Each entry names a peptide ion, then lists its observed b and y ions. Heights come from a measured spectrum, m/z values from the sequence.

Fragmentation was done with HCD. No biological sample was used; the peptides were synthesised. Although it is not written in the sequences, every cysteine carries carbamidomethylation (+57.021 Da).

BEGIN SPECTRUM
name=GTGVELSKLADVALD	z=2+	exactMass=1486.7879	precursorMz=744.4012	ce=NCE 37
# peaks
134.045: 8.4 y1
159.076: 22.4 b2
216.098: 12.6 b3
247.129: 100.0 y2
315.166: 26.1 b4
318.166: 7.1 y3
386.714: 1.2 b8++
444.209: 18.6 b5
478.774: 1.2 b10++
536.288: 12.2 b11++
557.293: 15.7 b6
585.822: 1.6 b12++
587.322: 1.5 y11++
644.325: 9.9 b7
716.383: 1.2 y7
772.420: 13.1 b8
844.477: 5.4 y8
885.504: 19.4 b9
931.509: 5.8 y9
956.541: 21.0 b10
1044.594: 2.5 y10
1071.568: 71.9 b11
1170.636: 9.3 b12
1173.636: 2.4 y11
1241.674: 13.5 b13
END SPECTRUM

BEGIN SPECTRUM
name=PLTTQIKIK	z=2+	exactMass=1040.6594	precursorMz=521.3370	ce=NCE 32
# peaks
147.113: 17.0 y1
211.144: 40.6 b2
260.197: 12.1 y2
312.192: 11.8 b3
365.745: 1.0 y6++
388.292: 14.8 y3
391.742: 1.1 b7++
413.239: 1.7 b4
416.269: 4.6 y7++
448.284: 3.5 b8++
472.811: 7.1 y8++
501.376: 9.3 y4
541.298: 8.6 b5
629.434: 7.8 y5
654.382: 11.2 b6
730.482: 24.0 y6
782.477: 5.6 b7
831.530: 100.0 y7
895.561: 5.6 b8
944.614: 32.0 y8
END SPECTRUM

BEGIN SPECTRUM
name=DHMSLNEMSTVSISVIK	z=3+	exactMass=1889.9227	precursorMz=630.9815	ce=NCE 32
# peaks
147.113: 19.9 y1
253.093: 23.3 b2
260.197: 22.5 y2
349.650: 2.4 b6++
359.265: 8.6 y3
384.134: 19.2 b3
414.171: 16.3 b7++
423.768: 1.0 y8++
446.297: 26.0 y4
471.166: 18.2 b4
479.691: 4.2 b8++
523.208: 2.0 b9++
559.381: 24.1 y5
584.250: 15.1 b5
646.413: 77.0 y6
666.782: 1.6 b12++
698.293: 36.4 b6
745.482: 33.3 y7
827.335: 100.0 b7
846.529: 22.2 y8
933.562: 49.6 y9
958.376: 12.9 b8
1045.408: 4.1 b9
1064.602: 6.9 y10
1146.455: 2.8 b10
1332.556: 1.1 b12
END SPECTRUM

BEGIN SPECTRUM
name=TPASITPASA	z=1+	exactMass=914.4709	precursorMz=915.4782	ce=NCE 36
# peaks
177.087: 11.7 y2
199.108: 61.6 b2
248.124: 7.3 y3
270.145: 74.8 b3
345.177: 55.5 y4
357.177: 100.0 b4
446.225: 21.5 y5
470.261: 23.9 b5
571.309: 12.7 b6
668.361: 2.0 b7
END SPECTRUM